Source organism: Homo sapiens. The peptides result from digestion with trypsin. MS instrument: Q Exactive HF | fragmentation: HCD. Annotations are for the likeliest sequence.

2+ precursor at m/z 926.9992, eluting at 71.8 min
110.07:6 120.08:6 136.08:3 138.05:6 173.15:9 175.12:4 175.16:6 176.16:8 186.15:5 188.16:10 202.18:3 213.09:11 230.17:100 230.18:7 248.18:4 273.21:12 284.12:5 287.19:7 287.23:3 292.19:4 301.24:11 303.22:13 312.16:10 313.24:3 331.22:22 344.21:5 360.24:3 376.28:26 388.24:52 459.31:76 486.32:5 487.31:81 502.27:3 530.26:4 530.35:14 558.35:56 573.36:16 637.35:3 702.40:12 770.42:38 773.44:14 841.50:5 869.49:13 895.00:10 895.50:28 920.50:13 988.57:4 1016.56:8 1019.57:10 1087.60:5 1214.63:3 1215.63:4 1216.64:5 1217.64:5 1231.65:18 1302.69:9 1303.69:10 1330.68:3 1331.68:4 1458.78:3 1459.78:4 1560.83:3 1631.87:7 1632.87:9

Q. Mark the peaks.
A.
376.28  y1 +K[TMT6plex]
637.35  y3 +NM[Oxidation]
331.22  b1 +[TMT6plex]-T
388.24  b2 +G
487.31  b3 +V
558.35  b4 +A
770.42  b6 +PD
869.49  b7 +V
1016.56  b8 +F
1087.60  b9 +A
1216.64  b10 +E
1330.68  b11 +N
573.36  y3-CH4SO
702.40  y4-CH4SO
773.44  y5-CH4SO
920.50  y6-CH4SO
1019.57  y7-CH4SO
1231.65  y9-CH4SO
1458.78  y12-CH4SO
303.22  a1
360.24  a2
459.31  a3
530.35  a4
841.50  a7
988.57  a8
1302.69  a11
895.00  p-CH4SO 2+
213.09  internal-PD
284.12  internal-APD
312.16  internal-PDV
530.26  internal-PDVFA
120.08  imm(F)
230.17  whole tag
1217.64  b10 isotope
1303.69  a11 isotope
1331.68  b11 isotope
1459.78  y12-CH4SO isotope

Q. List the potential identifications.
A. [TMT6plex]-TGVAPDVFAENM[Oxidation]K[TMT6plex] (0.99)